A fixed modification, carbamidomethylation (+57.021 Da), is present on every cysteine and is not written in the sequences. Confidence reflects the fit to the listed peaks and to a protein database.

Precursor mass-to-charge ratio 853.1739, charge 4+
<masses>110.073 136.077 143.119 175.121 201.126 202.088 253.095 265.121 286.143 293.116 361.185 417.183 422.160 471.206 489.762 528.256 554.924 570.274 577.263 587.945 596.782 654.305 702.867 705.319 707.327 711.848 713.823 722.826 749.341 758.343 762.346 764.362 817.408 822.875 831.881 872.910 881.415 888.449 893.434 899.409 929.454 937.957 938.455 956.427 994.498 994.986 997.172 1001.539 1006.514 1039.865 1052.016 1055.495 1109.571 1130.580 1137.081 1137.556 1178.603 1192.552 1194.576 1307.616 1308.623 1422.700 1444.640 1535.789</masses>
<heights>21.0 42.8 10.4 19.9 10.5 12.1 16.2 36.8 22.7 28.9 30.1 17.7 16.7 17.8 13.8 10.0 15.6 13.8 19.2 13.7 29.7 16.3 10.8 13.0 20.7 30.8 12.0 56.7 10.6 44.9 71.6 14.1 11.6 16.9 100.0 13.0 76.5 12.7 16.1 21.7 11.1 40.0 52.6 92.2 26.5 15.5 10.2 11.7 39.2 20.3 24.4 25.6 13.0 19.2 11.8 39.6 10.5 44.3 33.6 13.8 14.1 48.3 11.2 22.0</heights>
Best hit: YEELARMLMGLDLLVFAHDHVGHGQSEGER - secure
Mods: none
Formula: C148H229N43O46S2
Theoretical neutral mass: 3408.6343 Da
Error: +9.4 ppm
Explained intensity: 86%
Backbone bonds with an ion: 23 of 29
Protein match: Monoglyceride lipase (MGLL, Q99685)
Protein positions: 58-87
Observed mass: 3408.666 Da
Order not fixed by the main ion series: Y1-E2, L4-M7, S26-E27, G28-E29
Matched peaks: 110.07 [Imm-H]; 136.08 [Imm-Y]; 175.12 [y1]; 253.10 [int. HD]; 265.12 [a2]; 286.14 [int. GLD]; 293.12 [b2]; 361.19 [y3]; 417.18 [int. MGLD]; 422.16 [b3]; 471.21 [int. FAHD]; 528.26 [y10++]; 554.92 [y15+++]; 577.26 [y5]; 587.95 [y16+++]; 596.78 [y11++]; 654.31 [y12++]; 705.32 [y6]; 711.85 [b12++]; 713.82 [y13-H2O++]; 722.83 [y13++]; 749.34 [y14-H2O++]; 758.34 [y14++]; 762.35 [y7]; 822.88 [y15-H2O++]; 831.88 [y15++]; 872.91 [y16-NH3++]; 881.42 [y16++]; 893.43 [b7]; 899.41 [y8]; 929.45 [y17-NH3++]; 937.96 [y17++]; 938.46 [y17++ isotope]; 956.43 [y9]; 994.50 [y18++]; 1006.51 [b8]; 1039.87 [y28+++]; 1052.02 [y19++]; 1055.50 [y10]; 1109.57 [b19++]; 1137.08 [y21++]; 1137.56 [b9]; 1192.55 [y11]; 1194.58 [b10]; 1422.70 [b12]; 1444.64 [y13]; 1535.79 [b13]

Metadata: The biological material was derived from Homo sapiens. The proteins had been digested by trypsin. Fragmentation = HCD.